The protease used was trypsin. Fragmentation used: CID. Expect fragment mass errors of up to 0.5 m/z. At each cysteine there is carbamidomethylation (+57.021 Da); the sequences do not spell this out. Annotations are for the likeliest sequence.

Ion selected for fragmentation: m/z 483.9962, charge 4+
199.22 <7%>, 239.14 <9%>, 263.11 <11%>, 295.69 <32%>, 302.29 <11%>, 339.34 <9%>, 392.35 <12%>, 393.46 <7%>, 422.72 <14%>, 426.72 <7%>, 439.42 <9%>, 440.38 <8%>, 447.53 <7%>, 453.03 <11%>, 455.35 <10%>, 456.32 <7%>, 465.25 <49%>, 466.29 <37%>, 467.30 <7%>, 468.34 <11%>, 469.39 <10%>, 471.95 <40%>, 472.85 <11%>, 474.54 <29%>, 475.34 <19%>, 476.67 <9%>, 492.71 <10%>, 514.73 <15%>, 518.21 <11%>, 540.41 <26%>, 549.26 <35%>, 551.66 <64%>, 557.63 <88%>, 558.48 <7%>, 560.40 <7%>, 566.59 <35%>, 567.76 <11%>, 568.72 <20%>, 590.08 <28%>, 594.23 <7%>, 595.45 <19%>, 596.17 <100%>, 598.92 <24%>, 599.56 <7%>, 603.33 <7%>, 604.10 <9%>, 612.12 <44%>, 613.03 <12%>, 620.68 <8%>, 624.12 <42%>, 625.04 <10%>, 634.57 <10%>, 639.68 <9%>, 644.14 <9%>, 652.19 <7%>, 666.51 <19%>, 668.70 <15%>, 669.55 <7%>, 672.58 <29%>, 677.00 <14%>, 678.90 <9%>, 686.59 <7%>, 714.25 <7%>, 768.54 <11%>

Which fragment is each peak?
263.11 -> b2 | 295.69 -> y5++ | 339.34 -> y3 | 492.71 -> y8++ | 549.26 -> y9++ | 557.63 -> y14+++ | 596.17 -> y15+++ | 598.92 -> y10++ | 672.58 -> b11++ | 678.90 -> y11++ | 714.25 -> y12++

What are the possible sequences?
FDENACVIIR(+10.01)DDK(+8.01)GPR(+10.01) [confident, 99%]

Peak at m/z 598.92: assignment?
You are looking at y10++ at m/z 598.92, which corresponds to the last 10 residues (VIIRDDKGPR), charge 2+.

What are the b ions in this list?
b2 and b11.

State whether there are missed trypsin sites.
Count: 0.